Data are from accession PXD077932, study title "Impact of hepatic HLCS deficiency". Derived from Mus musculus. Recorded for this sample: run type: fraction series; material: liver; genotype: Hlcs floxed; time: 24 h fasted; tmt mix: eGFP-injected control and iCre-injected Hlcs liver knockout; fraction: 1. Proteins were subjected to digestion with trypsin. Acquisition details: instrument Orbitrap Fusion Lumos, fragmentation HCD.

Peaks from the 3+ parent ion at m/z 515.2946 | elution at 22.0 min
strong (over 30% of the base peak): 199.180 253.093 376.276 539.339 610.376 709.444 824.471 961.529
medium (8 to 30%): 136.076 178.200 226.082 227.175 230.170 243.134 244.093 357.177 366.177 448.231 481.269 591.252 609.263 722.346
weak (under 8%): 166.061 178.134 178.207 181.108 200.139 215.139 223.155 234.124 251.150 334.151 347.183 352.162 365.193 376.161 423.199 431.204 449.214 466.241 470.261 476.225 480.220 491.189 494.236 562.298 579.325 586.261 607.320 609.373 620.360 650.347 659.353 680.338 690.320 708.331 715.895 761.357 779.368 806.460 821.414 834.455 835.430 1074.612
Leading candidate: IIENLHDVAYK[TMT6plex]
Conf.: 0.99
Formula: C68[13C]4H115N16[15N]O20
Theoretical neutral mass: 1542.8609 Da
Mass error: +0.7 ppm
Intensity explained: 80%
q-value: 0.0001
Protein match: Cytochrome b-c1 complex subunit 2, mitochondrial (Uqcrc2, Q9DB77)
Species: Mus musculus
Precursor neutral mass: 1542.862 Da
Order not shown by the fragments: E3-N4
Annotation:
136.076  Y immonium
199.180  a2
215.139  internal IE-CO
223.155  internal LH-CO
226.082  internal EN-H2O
227.175  b2
230.170  tag ion
243.134  internal IE
244.093  internal EN
251.150  internal LH
253.093  internal HD
352.162  internal HDV
357.177  internal IEN
365.193  internal NLH
366.177  internal LHD
376.276  y1
423.199  internal HDVA
470.261  b4
480.220  internal NLHD
481.269  y6 2+
494.236  internal ENLH
539.339  y2
610.376  y3
650.347  y9-H2O 2+
659.353  y9 2+
709.444  y4
715.895  y10 2+
806.460  y5-H2O
824.471  y5
835.430  b7
961.529  y6
1074.612  y7